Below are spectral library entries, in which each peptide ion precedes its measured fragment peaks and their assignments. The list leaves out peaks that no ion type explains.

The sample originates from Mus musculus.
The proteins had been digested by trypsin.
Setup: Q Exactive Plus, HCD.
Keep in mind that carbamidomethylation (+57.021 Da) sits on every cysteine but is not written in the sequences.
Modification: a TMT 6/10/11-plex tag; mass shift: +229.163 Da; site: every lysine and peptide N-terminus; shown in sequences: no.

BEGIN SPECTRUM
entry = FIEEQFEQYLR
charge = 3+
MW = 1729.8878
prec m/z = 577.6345
101.071,15 immonium Q
102.055,40 immonium E
120.080,100 immonium F
136.075,20 immonium Y
158.092,9 y1-NH3+
175.118,60 y1+
230.169,49 intact tag
240.097,23 EQ-H2O internal
258.107,12 EQ internal
271.175,12 y2-NH3+
277.116,7 FE internal
288.201,13 y2+
349.242,13 a1+
377.237,57 b1+
434.237,7 y3-NH3+
451.264,23 y3+
462.325,11 a2+
490.320,61 b2+
562.294,10 y4-NH3+
579.322,33 y4+
591.368,11 a3+
619.362,74 b3+
690.354,11 y5-H2O+
708.364,35 y5+
720.409,9 a4+
748.404,33 b4+
855.431,32 y6+
876.462,26 b5+
966.463,7 y7-NH3+
END SPECTRUM
ID confidence: confident, 99%

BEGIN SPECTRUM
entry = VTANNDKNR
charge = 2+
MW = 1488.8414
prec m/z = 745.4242
175.118,27 y1+
230.169,100 intact tag
301.242,37 a1+
329.237,42 b1+
430.285,16 b2+
501.322,6 b3+
615.364,6 b4+
629.390,12 y3-NH3+
646.418,40 y3+
736.420,14 precursor-H2O++
736.913,69 precursor-NH3++
844.432,24 b6+
972.503,5 y6-NH3+
989.523,5 y6+
1060.562,8 y7+
1144.580,6 y8-NH3+
1161.613,23 y8+
END SPECTRUM
ID confidence: confident, 99%

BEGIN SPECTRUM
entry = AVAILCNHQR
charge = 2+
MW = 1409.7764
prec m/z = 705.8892
110.071,81 immonium H
158.091,12 y1-NH3+
175.118,70 y1+
230.169,100 intact tag
266.123,9 HQ internal
273.211,47 a1+
301.206,81 b1+
303.175,12 y2+
372.279,12 a2+
400.273,52 b2+
423.208,12 y3-NH3+
440.236,12 y3+
471.311,58 b3+
554.807,10 b8++
584.394,38 b4+
618.835,12 b9++
697.379,27 precursor-NH3++
697.473,18 b5+
714.307,9 y5+
827.387,12 y6+
857.505,13 b6+
971.555,12 b7+
1011.511,28 y8+
1110.577,18 y9+
END SPECTRUM
ID confidence: confident, 99%

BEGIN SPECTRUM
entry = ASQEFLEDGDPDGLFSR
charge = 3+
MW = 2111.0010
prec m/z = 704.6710
102.055,12 immonium E
120.081,93 immonium F
158.092,6 y1-NH3+
175.118,29 y1+
213.086,9 DP internal
215.138,12 LE-CO internal
230.170,9 intact tag
243.133,9 LE internal
262.150,7 y2+
270.108,32 GDP internal
301.206,10 b1+
383.191,7 PDGL internal
388.238,12 b2+
396.205,9 y7++
409.218,11 y3+
516.296,25 b3+
579.323,53 y5+
617.344,16 a4+
645.338,100 b4+
694.350,11 y6+
764.411,14 a5+
791.397,67 y7+
792.404,76 b5+
905.489,11 b6+
963.447,7 y9+
1078.477,6 y10+
END SPECTRUM
ID confidence: confident, 99%